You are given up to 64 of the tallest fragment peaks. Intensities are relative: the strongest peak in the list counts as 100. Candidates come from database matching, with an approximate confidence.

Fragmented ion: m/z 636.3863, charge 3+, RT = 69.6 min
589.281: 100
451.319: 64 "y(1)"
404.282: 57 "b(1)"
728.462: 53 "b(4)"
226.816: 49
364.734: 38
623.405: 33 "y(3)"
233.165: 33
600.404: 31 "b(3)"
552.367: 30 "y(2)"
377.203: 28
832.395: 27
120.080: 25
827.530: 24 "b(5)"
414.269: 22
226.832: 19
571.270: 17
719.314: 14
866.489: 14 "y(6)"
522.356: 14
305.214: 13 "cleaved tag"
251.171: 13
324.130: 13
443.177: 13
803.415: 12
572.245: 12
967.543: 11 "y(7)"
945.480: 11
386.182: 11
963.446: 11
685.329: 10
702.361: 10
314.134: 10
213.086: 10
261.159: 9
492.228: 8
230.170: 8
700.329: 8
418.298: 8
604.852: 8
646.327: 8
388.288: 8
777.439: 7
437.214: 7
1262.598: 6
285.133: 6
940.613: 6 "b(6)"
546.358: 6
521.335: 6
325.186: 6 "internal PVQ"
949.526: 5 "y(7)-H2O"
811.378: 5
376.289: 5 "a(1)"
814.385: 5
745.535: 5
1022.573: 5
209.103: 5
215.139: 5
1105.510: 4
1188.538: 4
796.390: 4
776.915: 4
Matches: {"[+304.2071]-VPVQVITGGEATK[+304.2071]": "99%"}
Intensity explained: 34%
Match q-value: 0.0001
Organism: Bdellovibrio bacteriovorus

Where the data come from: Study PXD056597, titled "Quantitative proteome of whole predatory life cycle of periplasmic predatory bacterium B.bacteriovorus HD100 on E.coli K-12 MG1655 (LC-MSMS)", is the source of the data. The sample under study is from Bdellovibrio bacteriovorus HD100. Recorded for this sample: strain: HD100 and K-12 MG1655; material: cell pellet; genotype: wild type; medium: Ca/HEPES buffer. Enzyme: trypsin. Instrument = Orbitrap Fusion Lumos.